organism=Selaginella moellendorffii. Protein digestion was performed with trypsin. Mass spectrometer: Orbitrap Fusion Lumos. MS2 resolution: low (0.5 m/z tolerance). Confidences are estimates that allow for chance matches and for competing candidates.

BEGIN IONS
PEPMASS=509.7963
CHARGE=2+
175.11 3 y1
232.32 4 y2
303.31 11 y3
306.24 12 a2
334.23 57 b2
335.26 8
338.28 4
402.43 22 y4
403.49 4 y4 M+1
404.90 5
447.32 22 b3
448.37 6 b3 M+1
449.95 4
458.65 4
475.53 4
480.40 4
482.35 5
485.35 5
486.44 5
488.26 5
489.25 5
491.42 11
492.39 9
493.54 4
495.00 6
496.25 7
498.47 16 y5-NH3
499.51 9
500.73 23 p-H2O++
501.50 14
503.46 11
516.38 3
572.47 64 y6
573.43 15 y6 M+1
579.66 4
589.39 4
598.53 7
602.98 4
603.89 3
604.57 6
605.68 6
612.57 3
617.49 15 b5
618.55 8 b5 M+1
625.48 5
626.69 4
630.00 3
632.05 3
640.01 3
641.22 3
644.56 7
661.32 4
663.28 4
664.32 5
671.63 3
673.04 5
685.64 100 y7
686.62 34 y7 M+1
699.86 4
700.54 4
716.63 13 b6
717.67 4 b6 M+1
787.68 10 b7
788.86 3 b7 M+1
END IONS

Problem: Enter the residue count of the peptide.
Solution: Its length is 9 residues.

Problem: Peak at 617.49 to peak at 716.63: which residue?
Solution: It works out to 99.14, which fits valine (V) (residue mass 99.07).

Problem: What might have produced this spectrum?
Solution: FWIGLVAGR (confidence 99%)